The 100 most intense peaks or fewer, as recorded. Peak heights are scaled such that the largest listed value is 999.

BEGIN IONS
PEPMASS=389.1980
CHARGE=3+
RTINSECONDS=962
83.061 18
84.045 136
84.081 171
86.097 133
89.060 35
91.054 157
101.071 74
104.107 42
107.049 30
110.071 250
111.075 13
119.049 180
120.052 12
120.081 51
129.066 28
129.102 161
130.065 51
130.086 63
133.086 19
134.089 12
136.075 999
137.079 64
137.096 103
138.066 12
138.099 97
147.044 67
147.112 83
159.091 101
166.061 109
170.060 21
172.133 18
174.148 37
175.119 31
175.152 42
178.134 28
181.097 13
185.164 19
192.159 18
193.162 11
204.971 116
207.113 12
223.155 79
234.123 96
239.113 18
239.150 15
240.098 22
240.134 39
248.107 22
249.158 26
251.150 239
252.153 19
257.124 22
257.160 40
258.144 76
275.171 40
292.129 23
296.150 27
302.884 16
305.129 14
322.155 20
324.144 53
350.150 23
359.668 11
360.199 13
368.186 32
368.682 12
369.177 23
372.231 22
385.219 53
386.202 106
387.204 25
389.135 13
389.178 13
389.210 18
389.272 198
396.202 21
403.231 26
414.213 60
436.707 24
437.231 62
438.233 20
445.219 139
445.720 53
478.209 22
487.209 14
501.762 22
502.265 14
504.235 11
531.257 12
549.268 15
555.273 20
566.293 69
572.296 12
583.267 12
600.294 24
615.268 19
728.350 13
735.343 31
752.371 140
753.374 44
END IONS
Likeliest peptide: YLHWYQQK, almost certain, 99%
Modified residues: none
Elemental formula: C57H76N14O13
Cleavages seen: 7 of 7
Measured neutral mass: 1164.572 Da
Cleavage: one end was not made by the enzyme
Fragment annotation: 84.045 Imm-Q-NH3 | 84.081 Imm-K-NH3 | 86.097 Imm-L/I | 101.071 Imm-Q | 110.071 Imm-H | 111.075 Imm-H isotope | 129.102 y1-H2O | 130.086 y1-NH3 | 136.075 Imm-Y | 137.079 Imm-Y isotope | 147.112 y1 | 159.091 Imm-W | 223.155 internal LH-CO | 249.158 a2 | 251.150 internal LH | 252.153 internal LH isotope | 257.124 internal QQ | 257.160 y2-H2O | 258.144 y2-NH3 | 275.171 y2 | 292.129 internal YQ | 296.150 internal HW-CO | 322.155 internal WY-CO | 324.144 internal HW | 350.150 internal WY | 385.219 y3-H2O | 386.202 y3-NH3 | 387.204 y3-NH3 isotope | 396.202 b3-H2O | 403.231 y3 | 414.213 b3 | 436.707 y6-NH3++ | 437.231 internal LHW | 438.233 internal LHW isotope | 445.219 y6++ | 445.720 y6++ isotope | 478.209 internal WYQ | 487.209 internal HWY | 501.762 y7++ | 502.265 y7++ isotope | 549.268 y4-NH3 | 566.293 y4 | 572.296 a4 | 600.294 b4 | 615.268 internal HWYQ | 735.343 y5-NH3 | 752.371 y5 | 753.374 y5 isotope

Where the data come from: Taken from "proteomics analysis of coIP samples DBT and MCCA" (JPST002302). The sample derives from Mus musculus. Experimental condition: treatment: IgG control pull-down. Protein cleavage by trypsin. Instrument used: Q Exactive. Fragmentation used: HCD.